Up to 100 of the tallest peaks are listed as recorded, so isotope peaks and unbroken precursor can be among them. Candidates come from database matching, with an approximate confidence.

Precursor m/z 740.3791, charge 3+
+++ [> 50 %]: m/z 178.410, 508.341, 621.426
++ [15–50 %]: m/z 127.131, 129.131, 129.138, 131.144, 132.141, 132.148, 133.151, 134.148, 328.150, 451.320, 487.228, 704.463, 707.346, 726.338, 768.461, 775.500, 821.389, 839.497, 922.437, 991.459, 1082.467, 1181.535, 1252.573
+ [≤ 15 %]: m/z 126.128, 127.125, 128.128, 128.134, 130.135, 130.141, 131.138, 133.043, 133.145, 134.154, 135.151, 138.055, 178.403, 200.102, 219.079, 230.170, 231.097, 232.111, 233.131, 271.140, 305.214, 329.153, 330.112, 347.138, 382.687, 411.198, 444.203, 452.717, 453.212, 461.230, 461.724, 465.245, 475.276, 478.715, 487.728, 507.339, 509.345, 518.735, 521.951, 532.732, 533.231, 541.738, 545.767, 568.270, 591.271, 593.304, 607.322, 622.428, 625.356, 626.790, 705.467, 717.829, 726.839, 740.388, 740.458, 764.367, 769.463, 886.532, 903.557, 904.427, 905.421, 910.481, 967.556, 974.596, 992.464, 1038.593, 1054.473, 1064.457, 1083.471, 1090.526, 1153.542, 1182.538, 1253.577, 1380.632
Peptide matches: {"[TMTpro]-C[Carbamidomethyl]QNGGTC[Carbamidomethyl]VAQAM[Oxidation]LGK[TMTpro]": 0.99}
PTMs: a TMTpro tag on the N-terminus, carbamidomethylation on C1, carbamidomethylation on C7, oxidation on M12 and a TMTpro tag on K15; Theoretical neutral mass: 2218.1154 Da; Mass error: +0.0 ppm; Intensity explained: 66%; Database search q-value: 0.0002; Precursor neutral mass: 2218.115 Da
Identified fragments: 126.128 reporter, 127.125 reporter, 127.131 reporter, 128.128 reporter, 128.134 reporter, 129.131 reporter, 129.138 reporter, 130.135 reporter, 130.141 reporter, 131.138 reporter, 131.144 reporter, 132.141 reporter, 132.148 reporter, 133.043 Imm-C(cam), 133.145 reporter, 133.151 reporter, 134.148 reporter, 134.154 reporter, 135.151 reporter, 200.102 AQ internal, 219.079 AM[Oxidation] internal, 271.140 AQA internal, 305.214 intact tag, 347.138 QAM[Oxidation] internal, 451.320 y1, 465.245 b1, 508.341 y2, 509.345 y2 isotope, 593.304 b2, 621.426 y3, 622.428 y3 isotope, 704.463 y4-CH4SO, 705.467 y4-CH4SO isotope, 707.346 b3, 764.367 b4, 768.461 y4, 769.463 y4 isotope, 775.500 y5-CH4SO, 821.389 b5, 839.497 y5, 903.557 y6-CH4SO, 904.427 b6-H2O, 922.437 b6, 967.556 y6, 974.596 y7-CH4SO, 1038.593 y7, 1054.473 a7, 1064.457 b7-H2O, 1082.467 b7, 1083.471 b7 isotope, 1153.542 a8, 1181.535 b8, 1182.538 b8 isotope, 1252.573 b9, 1253.577 b9 isotope, 1380.632 b10

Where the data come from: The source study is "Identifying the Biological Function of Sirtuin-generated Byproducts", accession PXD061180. organism=Homo sapiens. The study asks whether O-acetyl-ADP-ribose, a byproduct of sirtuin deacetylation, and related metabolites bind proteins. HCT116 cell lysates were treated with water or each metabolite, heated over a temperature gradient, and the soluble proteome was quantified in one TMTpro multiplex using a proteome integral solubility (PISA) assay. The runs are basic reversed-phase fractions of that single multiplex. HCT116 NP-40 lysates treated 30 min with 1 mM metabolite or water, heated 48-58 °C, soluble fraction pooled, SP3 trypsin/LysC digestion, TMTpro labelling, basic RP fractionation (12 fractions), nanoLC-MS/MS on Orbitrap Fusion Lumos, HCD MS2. Proteins were proteolysed with trypsin. For these measurements the instrument was Orbitrap Fusion Lumos and fragmentation was done by HCD.